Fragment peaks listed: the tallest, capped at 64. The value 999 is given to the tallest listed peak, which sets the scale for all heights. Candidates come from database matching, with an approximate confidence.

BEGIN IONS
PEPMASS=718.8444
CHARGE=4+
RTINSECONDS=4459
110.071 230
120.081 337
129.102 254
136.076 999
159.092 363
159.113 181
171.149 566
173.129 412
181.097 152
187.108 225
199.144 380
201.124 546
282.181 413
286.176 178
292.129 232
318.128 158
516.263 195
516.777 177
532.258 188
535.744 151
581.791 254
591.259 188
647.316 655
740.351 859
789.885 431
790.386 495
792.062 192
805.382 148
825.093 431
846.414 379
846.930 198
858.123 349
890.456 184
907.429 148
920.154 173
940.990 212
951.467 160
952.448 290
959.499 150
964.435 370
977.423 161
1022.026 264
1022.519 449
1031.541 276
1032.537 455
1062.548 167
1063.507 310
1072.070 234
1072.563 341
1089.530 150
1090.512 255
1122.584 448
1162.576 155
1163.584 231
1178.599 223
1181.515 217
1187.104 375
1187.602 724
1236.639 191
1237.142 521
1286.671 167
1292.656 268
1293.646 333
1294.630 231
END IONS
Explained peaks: {"y8": 964.435, "y9": 1063.507, "y9 2+": 532.258, "y10": 1162.576, "y10 2+": 581.791, "y11 2+": 647.316, "y12 2+": 740.351, "y13 2+": 789.885, "b2": 292.129, "b9": 1181.515, "b9 2+": 591.259, "y1-H2O": 129.102, "internal VWMV": 516.263, "immonium H": 110.071, "immonium Y": 136.076, "immonium W": 159.092, "y13 2+ isotope": 790.386}
Peptide matches:
* YQKPEEYDQLVWMVVGHQGDHWK [high]
PTMs: none | Calculated mass: 2871.3439 Da | Mass error: +1.6 ppm | Cleavages seen: 8 of 22 | From protein: Neuropilin-1 (Nrp1, P97333) | Neutral mass: 2871.348 Da | Order taken from the database: Y1-Q2, K3-Q9, G16-K23

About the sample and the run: This sample is of Mus musculus origin. The sample: material: primary myoblasts; genotype: floxed control (Tnf flox); time: 2 days differentiation; extract: cytoplasmic protein fraction. Cleavage enzyme: trypsin. Mass spectrometer Orbitrap Exploris 480, fragmentation HCD.